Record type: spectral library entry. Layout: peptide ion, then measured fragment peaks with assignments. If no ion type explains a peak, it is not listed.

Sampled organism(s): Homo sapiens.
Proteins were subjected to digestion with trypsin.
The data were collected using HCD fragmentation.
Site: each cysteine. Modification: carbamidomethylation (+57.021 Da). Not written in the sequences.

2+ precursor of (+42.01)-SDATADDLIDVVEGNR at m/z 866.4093
175.119 [0.14] [y(1)+] 227.067 [0.24] [b(2)-H2O+]
245.077 [0.05] [b(2)+] 288.121 [0.05] [a(3)+]
298.104 [0.38] [b(3)-H2O+] 316.116 [0.05] [b(3)+]
346.184 [0.32] [y(3)+] 359.157 [0.03] [internal-DATA]
399.152 [0.29] [b(4)-H2O+] 403.145 [0.05] [internal-TADD]
417.160 [0.05] [b(4)+] 470.189 [0.06] [b(5)-H2O+]
475.227 [0.45] [y(4)+] 574.296 [0.53] [y(5)+]
585.215 [0.07] [b(6)-H2O+] 673.367 [0.36] [y(6)+]
700.241 [0.25] [b(7)-H2O+] 718.260 [0.05] [b(7)+]
788.389 [1.00] [y(7)+] 813.331 [0.13] [b(8)-H2O+]
901.476 [0.80] [y(8)+] 1014.563 [0.33] [y(9)+]
1129.591 [0.32] [y(10)+] 1244.617 [0.56] [y(11)+]
1315.646 [0.56] [y(12)+] 1416.697 [0.07] [y(13)+]
Confidence in the match: high, 99%